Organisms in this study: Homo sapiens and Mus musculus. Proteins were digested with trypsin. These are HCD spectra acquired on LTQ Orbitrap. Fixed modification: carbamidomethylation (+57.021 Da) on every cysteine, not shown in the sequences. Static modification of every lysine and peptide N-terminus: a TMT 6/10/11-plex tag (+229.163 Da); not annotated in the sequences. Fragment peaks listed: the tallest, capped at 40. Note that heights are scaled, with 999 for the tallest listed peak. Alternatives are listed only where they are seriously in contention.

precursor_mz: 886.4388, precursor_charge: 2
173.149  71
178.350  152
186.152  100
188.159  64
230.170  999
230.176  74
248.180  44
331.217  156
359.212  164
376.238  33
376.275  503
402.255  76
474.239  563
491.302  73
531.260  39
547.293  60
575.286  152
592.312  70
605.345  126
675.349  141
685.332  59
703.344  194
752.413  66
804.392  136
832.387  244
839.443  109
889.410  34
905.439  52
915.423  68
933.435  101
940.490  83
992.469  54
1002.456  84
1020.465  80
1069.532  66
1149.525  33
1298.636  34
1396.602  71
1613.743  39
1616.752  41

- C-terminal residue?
  K, lysine.

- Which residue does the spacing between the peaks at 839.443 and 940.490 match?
  Observed 101.047, residue mass 101.048, matched to threonine (T).

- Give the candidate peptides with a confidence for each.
  EDTQETSFNDK (near certain, 99%)

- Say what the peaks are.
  {"y1": 376.275, "y2": 491.302, "y3": 605.345, "y4": 752.413, "y5": 839.443, "y6": 940.490, "y7": 1069.532, "y9": 1298.636, "b1": 359.212, "b2": 474.239, "b3": 575.286, "b4": 703.344, "b5": 832.387, "b6": 933.435, "b7": 1020.465, "b10": 1396.602, "b4-H2O": 685.332, "b6-H2O": 915.423, "b7-H2O": 1002.456, "b8-H2O": 1149.525, "a1": 331.217, "a3": 547.293, "a4": 675.349, "a5": 804.392, "a6": 905.439, "a7": 992.469, "whole tag": 230.170}